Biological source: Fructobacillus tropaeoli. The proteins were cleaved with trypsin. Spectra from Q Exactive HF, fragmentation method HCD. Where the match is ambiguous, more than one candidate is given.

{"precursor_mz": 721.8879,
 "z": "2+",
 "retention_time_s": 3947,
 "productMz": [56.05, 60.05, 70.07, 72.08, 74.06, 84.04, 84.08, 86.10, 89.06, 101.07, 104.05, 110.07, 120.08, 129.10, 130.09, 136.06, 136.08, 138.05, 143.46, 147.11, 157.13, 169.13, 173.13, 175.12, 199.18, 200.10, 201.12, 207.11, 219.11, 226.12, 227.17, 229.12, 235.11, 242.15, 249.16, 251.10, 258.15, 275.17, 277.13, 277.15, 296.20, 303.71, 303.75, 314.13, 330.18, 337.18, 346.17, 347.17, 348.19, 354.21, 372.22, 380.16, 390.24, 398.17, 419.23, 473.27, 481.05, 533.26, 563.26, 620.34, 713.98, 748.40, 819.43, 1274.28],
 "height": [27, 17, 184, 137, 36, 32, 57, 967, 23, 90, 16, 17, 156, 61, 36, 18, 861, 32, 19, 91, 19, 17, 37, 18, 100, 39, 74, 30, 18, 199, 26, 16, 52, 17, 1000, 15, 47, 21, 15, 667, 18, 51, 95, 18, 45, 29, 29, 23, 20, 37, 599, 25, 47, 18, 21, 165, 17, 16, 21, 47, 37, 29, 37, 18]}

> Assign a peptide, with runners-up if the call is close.
YLLSFAQFTPQK - near certain, 99%

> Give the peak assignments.
| m/z | ion |
|---|---|
| 147.11 | y1 +K |
| 275.17 | y2 +Q |
| 372.22 | y3 +P |
| 473.27 | y4 +T |
| 620.34 | y5 +F |
| 748.40 | y6 +Q |
| 819.43 | y7 +A |
| 277.15 | b2 +YL |
| 390.24 | b3 +L |
| 129.10 | y1-H2O |
| 130.09 | y1-NH3 |
| 258.15 | y2-NH3 |
| 354.21 | y3-H2O |
| 249.16 | a2 |
| 173.13 | internal-LS-CO |
| 199.18 | internal-LL-CO |
| 200.10 | internal-AQ |
| 201.12 | internal-LS |
| 207.11 | internal-SF-CO |
| 219.11 | internal-FA |
| 226.12 | internal-PQ |
| 227.17 | internal-LL |
| 235.11 | internal-SF |
| 346.17 | internal-FTP |
| 347.17 | internal-FAQ |
| 60.05 | immonium S |
| 70.07 | immonium P |
| 74.06 | immonium T |
| 84.04 | immonium Q-NH3 |
| 84.08 | immonium K-NH3 |
| 86.10 | immonium L/I |
| 101.07 | immonium Q |
| 120.08 | immonium F |
| 136.08 | immonium Y |